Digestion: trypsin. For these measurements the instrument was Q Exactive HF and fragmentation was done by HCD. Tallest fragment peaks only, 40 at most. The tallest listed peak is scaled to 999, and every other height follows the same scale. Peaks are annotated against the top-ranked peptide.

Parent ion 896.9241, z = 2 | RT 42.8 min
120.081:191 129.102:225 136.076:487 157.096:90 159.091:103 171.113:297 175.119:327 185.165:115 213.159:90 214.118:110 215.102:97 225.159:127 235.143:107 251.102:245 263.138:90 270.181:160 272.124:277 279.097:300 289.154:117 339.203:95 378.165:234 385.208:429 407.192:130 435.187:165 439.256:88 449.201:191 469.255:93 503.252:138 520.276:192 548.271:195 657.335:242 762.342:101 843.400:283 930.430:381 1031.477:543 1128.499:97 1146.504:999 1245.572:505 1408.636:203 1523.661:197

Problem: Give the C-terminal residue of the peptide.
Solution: Arginine, written R.

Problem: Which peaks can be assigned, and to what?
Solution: 120.081 imm(F), 129.102 GV-CO internal, 136.076 imm(Y), 157.096 GV internal, 171.113 b2, 175.119 y1, 215.102 VD internal, 235.143 YV-CO internal, 251.102 DY-CO internal, 263.138 YV internal, 270.181 b3, 272.124 GVD internal, 279.097 DY internal, 378.165 VDY internal, 385.208 b4, 435.187 GVDY internal, 469.255 y3, 520.276 a5, 548.271 b5, 657.335 y5, 762.342 y13^2, 843.400 y7, 930.430 y8, 1031.477 y9, 1128.499 y10-H2O, 1146.504 y10, 1245.572 y11, 1408.636 y12, 1523.661 y13

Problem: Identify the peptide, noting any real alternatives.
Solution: LGVDYVDTSGESTFFR
Estimated confidence: 0.99

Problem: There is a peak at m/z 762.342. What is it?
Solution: The ion at m/z 762.342 is y13^2, corresponding to the last 13 residues (DYVDTSGESTFFR), charge 2+.

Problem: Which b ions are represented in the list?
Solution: b2, b3, b4 and b5.

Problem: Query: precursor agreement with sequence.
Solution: We calculate m/z 896.9230, so the error is +1.2 ppm.